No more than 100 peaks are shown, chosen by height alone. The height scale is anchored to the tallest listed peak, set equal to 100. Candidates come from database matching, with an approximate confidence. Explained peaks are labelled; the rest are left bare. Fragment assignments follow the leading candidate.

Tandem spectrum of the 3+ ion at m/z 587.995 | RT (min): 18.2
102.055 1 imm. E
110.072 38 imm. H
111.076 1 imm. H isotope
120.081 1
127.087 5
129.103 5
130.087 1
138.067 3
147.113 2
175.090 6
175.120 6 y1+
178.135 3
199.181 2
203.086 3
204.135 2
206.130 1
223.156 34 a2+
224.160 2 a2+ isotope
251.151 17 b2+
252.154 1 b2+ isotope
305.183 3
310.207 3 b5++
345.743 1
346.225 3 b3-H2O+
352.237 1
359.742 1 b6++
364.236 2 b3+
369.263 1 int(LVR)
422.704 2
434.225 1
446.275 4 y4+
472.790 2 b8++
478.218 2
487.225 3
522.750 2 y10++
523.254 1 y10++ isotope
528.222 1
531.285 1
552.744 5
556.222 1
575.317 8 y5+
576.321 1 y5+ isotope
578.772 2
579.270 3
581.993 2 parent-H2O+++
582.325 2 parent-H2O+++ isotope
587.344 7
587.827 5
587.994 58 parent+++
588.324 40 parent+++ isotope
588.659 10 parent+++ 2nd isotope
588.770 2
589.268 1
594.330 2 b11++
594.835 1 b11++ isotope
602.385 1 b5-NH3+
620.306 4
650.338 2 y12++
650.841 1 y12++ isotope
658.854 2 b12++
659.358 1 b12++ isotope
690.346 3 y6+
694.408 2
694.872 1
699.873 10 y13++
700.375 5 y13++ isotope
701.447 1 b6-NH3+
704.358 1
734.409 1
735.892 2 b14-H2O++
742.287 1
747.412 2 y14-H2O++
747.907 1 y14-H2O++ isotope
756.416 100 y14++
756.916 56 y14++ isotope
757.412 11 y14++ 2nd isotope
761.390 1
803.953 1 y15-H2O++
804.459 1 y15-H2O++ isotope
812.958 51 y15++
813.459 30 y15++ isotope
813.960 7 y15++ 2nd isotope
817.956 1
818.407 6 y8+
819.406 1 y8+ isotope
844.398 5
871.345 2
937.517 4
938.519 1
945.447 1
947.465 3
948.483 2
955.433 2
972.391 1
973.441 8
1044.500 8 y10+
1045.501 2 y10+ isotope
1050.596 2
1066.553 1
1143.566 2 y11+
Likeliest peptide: HILVRVPEGADEATVR
Estimated probability: 0.99
Mods: none; Chemical formula: C76H128N24O24; Calculated monoisotopic mass: 1760.9533 Da; Explained intensity: 82%; Cleavages seen: 11 of 15; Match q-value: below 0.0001; Species: Nitratidesulfovibrio vulgaris

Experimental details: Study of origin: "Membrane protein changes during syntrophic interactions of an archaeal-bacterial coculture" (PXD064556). Species listed for the study: Nitratidesulfovibrio vulgaris str. Hildenborough and Methanococcus maripaludis S2. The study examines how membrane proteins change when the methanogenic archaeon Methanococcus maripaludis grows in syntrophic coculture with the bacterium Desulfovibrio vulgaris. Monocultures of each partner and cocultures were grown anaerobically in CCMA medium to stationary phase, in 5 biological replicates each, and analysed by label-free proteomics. Digestion: trypsin. Tandem mass spectra were obtained on Orbitrap Exploris 480 by means of HCD fragmentation.